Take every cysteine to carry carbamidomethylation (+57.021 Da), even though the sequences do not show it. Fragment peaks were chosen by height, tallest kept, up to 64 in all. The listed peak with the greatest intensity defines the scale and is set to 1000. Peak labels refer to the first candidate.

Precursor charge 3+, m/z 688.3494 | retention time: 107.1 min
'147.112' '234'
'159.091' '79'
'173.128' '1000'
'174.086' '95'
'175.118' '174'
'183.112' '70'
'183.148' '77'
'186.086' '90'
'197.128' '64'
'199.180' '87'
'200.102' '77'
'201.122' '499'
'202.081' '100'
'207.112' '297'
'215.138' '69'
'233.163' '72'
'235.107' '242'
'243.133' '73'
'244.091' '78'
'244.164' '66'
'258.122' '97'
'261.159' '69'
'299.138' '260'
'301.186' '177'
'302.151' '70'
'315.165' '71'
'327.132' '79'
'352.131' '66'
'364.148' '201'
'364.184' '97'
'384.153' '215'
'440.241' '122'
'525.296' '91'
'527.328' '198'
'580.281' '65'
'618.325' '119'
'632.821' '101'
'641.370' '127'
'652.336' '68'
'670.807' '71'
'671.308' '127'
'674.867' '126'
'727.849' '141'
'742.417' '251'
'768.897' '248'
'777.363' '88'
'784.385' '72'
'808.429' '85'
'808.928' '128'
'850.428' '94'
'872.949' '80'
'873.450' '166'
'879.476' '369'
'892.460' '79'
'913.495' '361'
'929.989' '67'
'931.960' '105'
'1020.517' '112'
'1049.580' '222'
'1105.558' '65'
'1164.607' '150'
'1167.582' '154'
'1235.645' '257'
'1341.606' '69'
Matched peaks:
175.118	y1 +R
527.328	y5
641.370	y6 +N
742.417	y7 +T
879.476	y8 +H
440.241	y8^2+
1049.580	y10 +GI
525.296	y10^2+
1164.607	y11 +D
1235.645	y12 +A
618.325	y12^2+
674.867	y13^2+ +I
768.897	y15^2+ +GM
850.428	y16^2+ +Y
931.960	y17^2+ +Y
201.122	b2 +TV
364.184	b3 +Y
183.112	b2-H2O
173.128	a2
244.091	ADG internal
299.138	YY-CO internal
302.151	GMI internal
327.132	YY internal
352.131	YGM internal
384.153	YYG internal
Match: TVYYGMIADGIHTNPAALR
Confidence: confident
Also possible: -
Molecular formula: C92H143N25O27S
Calculated monoisotopic mass: 2062.0306 Da
Mass error: -2.0 ppm
Matched intensity: 53%
Backbone bonds with an ion: 12 of 18
Organism: Sparus aurata

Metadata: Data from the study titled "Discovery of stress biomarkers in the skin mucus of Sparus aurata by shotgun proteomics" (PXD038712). The origin of the sample is Sparus aurata. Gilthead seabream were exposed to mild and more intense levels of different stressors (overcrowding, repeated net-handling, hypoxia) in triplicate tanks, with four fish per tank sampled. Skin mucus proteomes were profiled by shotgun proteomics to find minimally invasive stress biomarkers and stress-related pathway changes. Experimental condition: material: skin mucus; treatment: hypoxia. Digestion: trypsin. The mass spectrometer used for acquisition was Q Exactive.